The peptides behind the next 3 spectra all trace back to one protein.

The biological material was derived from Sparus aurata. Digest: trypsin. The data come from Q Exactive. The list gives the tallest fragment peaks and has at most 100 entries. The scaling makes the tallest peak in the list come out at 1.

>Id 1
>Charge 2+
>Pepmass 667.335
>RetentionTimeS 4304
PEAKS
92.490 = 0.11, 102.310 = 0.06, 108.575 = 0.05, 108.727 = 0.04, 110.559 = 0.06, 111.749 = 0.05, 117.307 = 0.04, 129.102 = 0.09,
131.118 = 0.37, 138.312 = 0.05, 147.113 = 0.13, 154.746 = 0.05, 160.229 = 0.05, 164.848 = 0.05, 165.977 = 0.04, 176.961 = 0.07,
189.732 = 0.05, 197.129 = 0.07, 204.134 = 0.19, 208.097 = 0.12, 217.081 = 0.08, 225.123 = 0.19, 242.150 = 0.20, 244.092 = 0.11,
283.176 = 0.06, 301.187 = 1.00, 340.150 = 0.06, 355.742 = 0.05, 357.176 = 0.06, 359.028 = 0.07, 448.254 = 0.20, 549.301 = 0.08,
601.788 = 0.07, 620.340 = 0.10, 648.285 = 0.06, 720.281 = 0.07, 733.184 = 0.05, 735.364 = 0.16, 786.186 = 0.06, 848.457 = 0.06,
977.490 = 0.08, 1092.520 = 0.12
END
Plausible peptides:
  LQDEIDATFPGK | 0.99
Assignments: [(129.102, "y1-H2O"), (147.113, "y1"), (204.134, "y2"), (225.123, "b2-NH3"), (242.150, "b2"), (244.092, "int(QD)"), (283.176, "y3-H2O"), (301.187, "y3"), (340.150, "b3-NH3"), (357.176, "b3"), (448.254, "y4"), (549.301, "y5"), (601.788, "y11-H2O^2"), (620.340, "y6"), (735.364, "y7"), (848.457, "y8"), (977.490, "y9"), (1092.520, "y10")]

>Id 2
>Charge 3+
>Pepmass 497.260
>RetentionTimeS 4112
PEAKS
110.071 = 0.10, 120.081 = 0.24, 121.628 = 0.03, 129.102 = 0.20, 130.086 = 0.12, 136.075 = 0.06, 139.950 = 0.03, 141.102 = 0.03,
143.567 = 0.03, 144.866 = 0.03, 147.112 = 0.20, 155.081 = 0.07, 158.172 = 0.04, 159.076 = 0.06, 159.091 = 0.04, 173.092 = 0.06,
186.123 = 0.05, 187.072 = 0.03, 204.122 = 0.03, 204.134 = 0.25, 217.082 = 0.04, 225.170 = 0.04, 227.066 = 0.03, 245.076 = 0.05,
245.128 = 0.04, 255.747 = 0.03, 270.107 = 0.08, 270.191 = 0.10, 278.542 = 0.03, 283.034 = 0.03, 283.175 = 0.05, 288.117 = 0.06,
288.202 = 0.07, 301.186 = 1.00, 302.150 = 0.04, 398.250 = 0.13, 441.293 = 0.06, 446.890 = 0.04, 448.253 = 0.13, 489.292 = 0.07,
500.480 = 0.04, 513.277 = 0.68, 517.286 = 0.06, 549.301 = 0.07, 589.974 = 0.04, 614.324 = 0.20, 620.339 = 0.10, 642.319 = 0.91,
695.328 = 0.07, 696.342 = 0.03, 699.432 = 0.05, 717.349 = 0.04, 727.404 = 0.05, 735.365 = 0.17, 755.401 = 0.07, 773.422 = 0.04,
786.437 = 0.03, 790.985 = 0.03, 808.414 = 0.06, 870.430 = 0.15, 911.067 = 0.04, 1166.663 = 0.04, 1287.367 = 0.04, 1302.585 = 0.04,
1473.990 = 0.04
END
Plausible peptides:
  RLQDEIDATFPGK | 0.99
Assignments: [(120.081, "immonium F"), (129.102, "y1-H2O"), (130.086, "y1-NH3"), (147.112, "y1"), (155.081, "int(PG)"), (159.076, "int(DA-CO)"), (173.092, "int(AT)"), (186.123, "y2-H2O"), (187.072, "int(DA)"), (204.134, "y2"), (217.082, "int(DE-CO)"), (227.066, "int(DE-H2O)"), (245.076, "int(DE)"), (245.128, "int(FP)"), (270.107, "int(DAT-H2O)"), (270.191, "b2"), (283.175, "y3-H2O"), (288.117, "int(DAT)"), (301.186, "y3"), (302.150, "int(FPG)"), (398.250, "b3"), (448.253, "y4"), (513.277, "b4"), (549.301, "y5"), (614.324, "a5"), (620.339, "y6"), (642.319, "b5"), (717.349, "y7-H2O"), (727.404, "a6"), (735.365, "y7"), (755.401, "b6"), (870.430, "b7")]

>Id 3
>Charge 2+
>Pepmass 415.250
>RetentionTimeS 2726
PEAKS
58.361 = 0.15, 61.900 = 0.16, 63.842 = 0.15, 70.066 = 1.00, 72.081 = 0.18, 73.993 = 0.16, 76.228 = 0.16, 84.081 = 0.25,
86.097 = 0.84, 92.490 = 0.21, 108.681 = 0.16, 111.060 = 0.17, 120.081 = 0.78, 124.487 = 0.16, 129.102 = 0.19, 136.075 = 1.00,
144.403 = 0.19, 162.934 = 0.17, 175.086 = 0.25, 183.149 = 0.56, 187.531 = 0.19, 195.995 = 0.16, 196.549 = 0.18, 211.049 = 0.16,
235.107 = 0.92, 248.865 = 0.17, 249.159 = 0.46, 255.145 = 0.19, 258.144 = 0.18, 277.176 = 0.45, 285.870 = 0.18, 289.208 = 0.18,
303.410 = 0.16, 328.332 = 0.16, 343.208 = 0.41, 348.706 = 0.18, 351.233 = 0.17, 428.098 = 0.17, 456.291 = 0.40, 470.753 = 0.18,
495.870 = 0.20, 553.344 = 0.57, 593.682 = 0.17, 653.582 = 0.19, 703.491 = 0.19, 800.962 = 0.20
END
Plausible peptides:
  LYPIAPR | 0.95
Assignments: [(70.066, "immonium P"), (86.097, "immonium L/I"), (136.075, "immonium Y"), (249.159, "a2"), (255.145, "y2-NH3"), (277.176, "y5^2"), (343.208, "y3"), (456.291, "y4"), (553.344, "y5")]

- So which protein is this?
  Cytochrome P450 3A (LOC115579252, A0A671TVE8).

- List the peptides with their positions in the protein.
  RLQDEIDATFPGK (333-345), LQDEIDATFPGK (334-345), LYPIAPR (369-375).

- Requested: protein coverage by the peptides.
  4%, that is 20 of 512 residues.